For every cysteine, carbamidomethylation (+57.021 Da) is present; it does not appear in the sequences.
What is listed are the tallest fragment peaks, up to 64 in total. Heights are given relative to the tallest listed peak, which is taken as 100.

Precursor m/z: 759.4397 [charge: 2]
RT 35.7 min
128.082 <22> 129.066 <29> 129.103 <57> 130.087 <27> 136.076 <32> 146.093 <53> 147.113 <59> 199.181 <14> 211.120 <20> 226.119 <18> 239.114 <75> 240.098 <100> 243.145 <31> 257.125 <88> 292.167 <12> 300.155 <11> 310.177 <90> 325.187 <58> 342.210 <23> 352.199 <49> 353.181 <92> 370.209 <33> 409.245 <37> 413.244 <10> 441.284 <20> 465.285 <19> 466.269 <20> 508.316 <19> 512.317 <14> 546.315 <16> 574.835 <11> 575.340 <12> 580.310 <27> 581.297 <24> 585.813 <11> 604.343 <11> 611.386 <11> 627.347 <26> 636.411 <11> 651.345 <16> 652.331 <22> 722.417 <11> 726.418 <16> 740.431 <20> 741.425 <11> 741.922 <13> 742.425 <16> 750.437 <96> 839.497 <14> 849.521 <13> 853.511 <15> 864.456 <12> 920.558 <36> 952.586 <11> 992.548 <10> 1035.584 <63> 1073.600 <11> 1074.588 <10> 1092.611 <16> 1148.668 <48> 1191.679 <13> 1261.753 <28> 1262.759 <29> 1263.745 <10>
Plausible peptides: {"QQIIDAVNKVVYK": 0.99}
PTMs: none | Elemental formula: C69H116N18O20 | Monoisotopic mass: 1516.8613 Da | Precursor mass error: +2.3 ppm | Matched intensity: 70% | Backbone bonds with an ion: 10 of 12 | Observed mass: 1516.865 Da
Fragment matches: 129.103 is y1-H2O; 130.087 is y1-NH3; 136.076 is immonium Y; 147.113 is y1; 239.114 is b2-H2O; 240.098 is b2-NH3; 243.145 is int(NK); 257.125 is b2; 292.167 is y2-H2O; 300.155 is int(IDA); 310.177 is y2; 342.210 is a3; 352.199 is b3-H2O; 353.181 is b3-NH3; 370.209 is b3; 409.245 is y3; 441.284 is int(VNKV); 465.285 is b4-H2O; 466.269 is b4-NH3; 508.316 is y4; 546.315 is b10-H2O++; 574.835 is y10++; 575.340 is y10++ isotope; 580.310 is b5-H2O; 581.297 is b5-NH3; 636.411 is y5; 651.345 is b6-H2O; 652.331 is b6-NH3; 849.521 is y7; 864.456 is b8-H2O; 920.558 is y8; 992.548 is b9-H2O; 1035.584 is y9; 1092.611 is b10-NH3; 1148.668 is y10; 1191.679 is b11-NH3; 1261.753 is y11; 1262.759 is y11 isotope

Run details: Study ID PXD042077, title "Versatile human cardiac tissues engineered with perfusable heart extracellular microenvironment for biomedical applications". The analysed material came from Sus scrofa domesticus. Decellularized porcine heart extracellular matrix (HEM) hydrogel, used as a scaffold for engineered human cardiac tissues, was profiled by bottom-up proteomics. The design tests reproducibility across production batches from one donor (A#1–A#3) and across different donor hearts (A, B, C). Recorded for this sample: material: decellularized heart extracellular matrix hydrogel. Proteolysis: trypsin. The instrument was Q Exactive HF, and the fragmentation method was HCD.